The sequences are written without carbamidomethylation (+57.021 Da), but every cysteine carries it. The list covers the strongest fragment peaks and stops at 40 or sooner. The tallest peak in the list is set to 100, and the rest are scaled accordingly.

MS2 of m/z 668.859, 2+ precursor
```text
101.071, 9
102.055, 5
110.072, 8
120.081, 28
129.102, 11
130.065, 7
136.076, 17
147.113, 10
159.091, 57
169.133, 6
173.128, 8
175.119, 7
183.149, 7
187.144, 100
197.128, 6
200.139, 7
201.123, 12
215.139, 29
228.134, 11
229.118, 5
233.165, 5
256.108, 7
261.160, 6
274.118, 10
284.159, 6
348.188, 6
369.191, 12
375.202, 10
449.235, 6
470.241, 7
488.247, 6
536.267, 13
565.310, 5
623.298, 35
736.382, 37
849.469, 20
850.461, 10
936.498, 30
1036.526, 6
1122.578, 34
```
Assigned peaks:
y1 +K	147.113
y3 +NS	348.188
y4 +T	449.235
y5 +S	536.267
y6 +S	623.298
y7 +L	736.382
y8 +L	849.469
y9 +S	936.498
y10 +W	1122.578
b2 +TI	215.139
b4 +WS	488.247
y1-18	129.102
b2-18	197.128
b4-18	470.241
a2	187.144
int. SL-28	173.128
int. SL	201.123
int. WS-18	256.108
int. WS	274.118
W immonium	159.091
Peptide matches:
* TIWSLLSSTNSK - confident, 99%
Mods: none
Intensity explained: 71%
Bond coverage: 9 of 11
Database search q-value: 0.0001
Organism: Giardia intestinalis
Neutral mass: 1335.703 Da
Order taken from the database: T1-I2, N10-S11

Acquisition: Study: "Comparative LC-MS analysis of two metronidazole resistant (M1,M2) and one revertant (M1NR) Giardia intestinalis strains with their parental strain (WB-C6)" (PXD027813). Organism(s): Giardia lamblia ATCC 50803. Sample details: material: trophozoite cells; medium: TYI-S-33; strain: WB-C6; genotype: parental, metronidazole sensitive. The proteins were cleaved with trypsin. Fragmentation by HCD; spectra measured on Q Exactive Plus.